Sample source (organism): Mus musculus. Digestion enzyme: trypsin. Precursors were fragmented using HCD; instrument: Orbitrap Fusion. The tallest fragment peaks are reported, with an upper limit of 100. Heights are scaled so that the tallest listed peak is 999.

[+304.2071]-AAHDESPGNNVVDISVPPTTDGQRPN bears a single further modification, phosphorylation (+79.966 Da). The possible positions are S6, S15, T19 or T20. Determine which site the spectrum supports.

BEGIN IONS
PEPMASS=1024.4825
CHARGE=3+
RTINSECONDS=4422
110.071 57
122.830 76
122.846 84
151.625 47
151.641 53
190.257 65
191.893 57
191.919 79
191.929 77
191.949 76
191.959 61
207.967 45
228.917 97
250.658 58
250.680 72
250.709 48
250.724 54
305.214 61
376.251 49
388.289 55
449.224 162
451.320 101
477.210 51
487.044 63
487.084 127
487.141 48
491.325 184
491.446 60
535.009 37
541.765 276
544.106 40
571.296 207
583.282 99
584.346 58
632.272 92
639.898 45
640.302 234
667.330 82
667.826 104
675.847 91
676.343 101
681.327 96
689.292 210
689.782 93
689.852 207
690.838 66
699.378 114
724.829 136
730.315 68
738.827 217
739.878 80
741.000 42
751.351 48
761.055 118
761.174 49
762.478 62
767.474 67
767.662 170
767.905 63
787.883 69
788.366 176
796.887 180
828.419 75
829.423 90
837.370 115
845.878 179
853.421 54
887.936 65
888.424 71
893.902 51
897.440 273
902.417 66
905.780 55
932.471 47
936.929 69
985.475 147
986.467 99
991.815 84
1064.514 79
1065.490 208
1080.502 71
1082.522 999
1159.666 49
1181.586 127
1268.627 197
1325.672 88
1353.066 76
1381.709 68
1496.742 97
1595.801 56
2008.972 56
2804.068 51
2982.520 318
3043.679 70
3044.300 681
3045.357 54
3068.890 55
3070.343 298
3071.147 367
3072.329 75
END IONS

b10^2 at 689.292, b11^2 at 738.827 and y12 at 1268.627 will fit S6 but will not fit S15. Checked against y10^2 at 541.765, b11^2 at 738.827 and y10 at 1082.522: S6 fits, no fit for T19. ion(s): y10^2 at 541.765, b11^2 at 738.827 and y10 at 1082.522 | fits: S6 | does not fit: T20. The modification is on S6: [+304.2071]-AAHDES[+79.9663]PGNNVVDISVPPTTDGQRPN.

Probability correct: 0.99
Fragment annotation: 1082.522 y10, 541.765 y10^2, 897.440 b6-H3PO4, 640.302 b10-H3PO4^2, 738.827 b11^2, 689.292 b10^2, 1065.490 y10-NH3, 571.296 y5, 1268.627 y12, 796.887 b13-H3PO4^2, 845.878 b13^2, 788.366 b12^2, 449.224 b6-H3PO4^2, 985.475 y9, 1181.586 y11, 837.370 b13-NH3^2, 699.378 b4, 583.282 b9-H3PO4^2, 986.467 b16-H2O^2, 1496.742 y14, 632.272 b9^2, 991.815 precursor-H3PO4^3, 739.878 y14-H2O^2, 1064.514 y10-H2O, 828.419 b5, 888.424 y8, 936.929 b15-H2O^2, 730.315 b11-NH3^2, 1381.709 y13, 902.417 b14^2, 305.214 tag ion, 584.346 b3, 110.071 H immonium, 1595.801 y15, 853.421 b14-H3PO4^2, 893.902 b14-NH3^2, 376.251 b1